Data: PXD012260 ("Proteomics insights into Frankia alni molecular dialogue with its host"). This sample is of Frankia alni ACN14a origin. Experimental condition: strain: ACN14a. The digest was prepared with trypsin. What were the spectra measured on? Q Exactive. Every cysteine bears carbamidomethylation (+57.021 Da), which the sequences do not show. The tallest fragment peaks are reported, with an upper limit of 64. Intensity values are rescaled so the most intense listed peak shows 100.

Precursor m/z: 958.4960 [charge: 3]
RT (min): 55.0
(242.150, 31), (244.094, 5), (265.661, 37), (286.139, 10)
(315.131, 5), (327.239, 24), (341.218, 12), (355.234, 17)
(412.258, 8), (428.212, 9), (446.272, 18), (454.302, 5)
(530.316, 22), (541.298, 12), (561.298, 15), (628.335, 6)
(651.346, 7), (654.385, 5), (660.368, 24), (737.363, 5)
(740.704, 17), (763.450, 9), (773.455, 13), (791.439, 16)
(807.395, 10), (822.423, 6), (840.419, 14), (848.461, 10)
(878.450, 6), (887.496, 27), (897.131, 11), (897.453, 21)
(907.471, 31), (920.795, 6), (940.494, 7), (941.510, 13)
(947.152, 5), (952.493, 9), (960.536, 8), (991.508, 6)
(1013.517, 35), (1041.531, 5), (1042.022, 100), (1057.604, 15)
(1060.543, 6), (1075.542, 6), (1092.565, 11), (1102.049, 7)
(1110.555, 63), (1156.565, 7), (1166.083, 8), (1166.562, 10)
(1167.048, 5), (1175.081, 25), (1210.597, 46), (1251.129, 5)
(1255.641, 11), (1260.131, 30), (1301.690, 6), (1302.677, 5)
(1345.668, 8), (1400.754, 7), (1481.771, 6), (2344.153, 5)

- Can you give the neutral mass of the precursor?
  The calculation (m/z − 1.00728) × 3 returns 2872.466 Da.

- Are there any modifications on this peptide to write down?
  No reportable modification.

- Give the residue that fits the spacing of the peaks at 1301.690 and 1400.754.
  The observed gap, 99.064, agrees with the residue mass of valine (V), 99.068.

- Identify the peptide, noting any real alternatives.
  LAGIVAEHGPDAVAVFYATGAAFDAAGRR, probability 0.99

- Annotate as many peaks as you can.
  1042.022 is y21^2, 1110.555 is y22^2, 1210.597 is y24^2, 265.661 is y5^2, 1013.517 is y20^2, 907.471 is y18^2, 242.150 is b3, 1260.131 is y25^2, 1175.081 is y23^2, 327.239 is a4, 530.316 is y5, 355.234 is b4, 791.439 is b8, 341.218 is internal AGIV, 1092.565 is y11, 1166.562 is y23-NH3^2, 848.461 is b9, 952.493 is precursor-H2O^3, 763.450 is a8, 1166.083 is y23-H2O^2, 651.346 is b14^2, 1400.754 is b15, 1102.049 is y22-NH3^2, 1060.543 is b11, 1301.690 is b14, 822.423 is y16^2, 1075.542 is y11-NH3, 991.508 is y10, 920.795 is y28^3, 1041.531 is b22^2, 654.385 is b7, 737.363 is y14^2, 1251.129 is y25-H2O^2, 315.131 is internal DAAG, 2344.153 is b24, 454.302 is b5
Probably mixed in: LGDAALYVHTDVSDDDQVANLVDTAVR/3 at m/z 958.14, with 286.139 is b3, 428.212 is b5, 446.272 is y4, 541.298 is b6, 561.298 is y5, 660.368 is y6, 773.455 is y7, 887.496 is y8, 940.494 is b9, 1057.604 is y10, 1156.565 is b11, 1255.641 is b12